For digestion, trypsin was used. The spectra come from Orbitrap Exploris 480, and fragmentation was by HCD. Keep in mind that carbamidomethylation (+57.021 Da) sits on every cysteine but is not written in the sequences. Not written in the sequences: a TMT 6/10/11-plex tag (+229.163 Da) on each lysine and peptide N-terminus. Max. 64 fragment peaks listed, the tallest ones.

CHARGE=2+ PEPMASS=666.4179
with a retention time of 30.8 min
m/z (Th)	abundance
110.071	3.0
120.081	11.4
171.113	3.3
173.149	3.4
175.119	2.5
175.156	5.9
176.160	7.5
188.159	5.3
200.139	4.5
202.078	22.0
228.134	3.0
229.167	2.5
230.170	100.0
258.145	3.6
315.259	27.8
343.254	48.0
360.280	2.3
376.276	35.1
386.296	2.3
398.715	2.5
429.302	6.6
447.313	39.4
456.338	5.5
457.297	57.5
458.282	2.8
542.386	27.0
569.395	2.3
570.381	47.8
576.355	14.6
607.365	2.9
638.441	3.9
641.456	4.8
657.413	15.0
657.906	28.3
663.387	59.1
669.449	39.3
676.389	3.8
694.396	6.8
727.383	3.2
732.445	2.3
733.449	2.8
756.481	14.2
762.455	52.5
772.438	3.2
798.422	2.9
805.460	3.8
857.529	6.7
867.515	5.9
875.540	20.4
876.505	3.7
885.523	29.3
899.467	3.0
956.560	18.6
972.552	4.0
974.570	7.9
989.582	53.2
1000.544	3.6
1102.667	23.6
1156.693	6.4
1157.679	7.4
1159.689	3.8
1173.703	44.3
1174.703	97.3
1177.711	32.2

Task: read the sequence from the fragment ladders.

The neutral mass calculated from the precursor m/z 666.4179 and charge 2+ is 1330.821 Da.

y series, C-terminal end first, starting from the mass of water plus a proton (19.018):
y1 376.276: +357.258 = K(+229.16)
y2 447.313: +71.037 = A
y3 576.355: +129.042 = E
y4 663.387: +87.032 = S
y5 762.455: +99.068 = V
y6 875.540: +113.085 = L/I
y7 989.582: +114.042 = N
Step from the final y ion to the whole peptide (MH+): 342.25 = L/I with the terminal +229.16

b-ion series, N-terminus onward, starting at 1.007 (a proton):
b1 343.254: +342.247 = L/I with the terminal +229.16
b2 457.297: +114.043 = N
b3 570.381: +113.084 = L/I
b4 669.449: +99.068 = V
b5 756.481: +87.032 = S
b6 885.523: +129.042 = E
b7 956.560: +71.037 = A
From the last b ion up to MH+ less water: 357.26 = K(+229.16)

The matched sequence, LNIVSEAK, has a theoretical mass of 1330.823 Da. Note that the steps do not separate L from I.

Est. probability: 0.99
Matched peaks: 200.139 is NI-CO internal, 228.134 is NI internal, 230.170 is intact tag, 315.259 is a1, 343.254 is b1, 376.276 is y1, 429.302 is a2, 447.313 is y2, 457.297 is b2, 542.386 is a3, 570.381 is b3, 576.355 is y3, 641.456 is a4, 657.413 is precursor-H2O 2+, 657.906 is precursor-NH3 2+, 663.387 is y4, 669.449 is b4, 756.481 is b5, 762.455 is y5, 857.529 is y6-H2O, 867.515 is b6-H2O, 875.540 is y6, 885.523 is b6, 956.560 is b7, 972.552 is y7-NH3, 989.582 is y7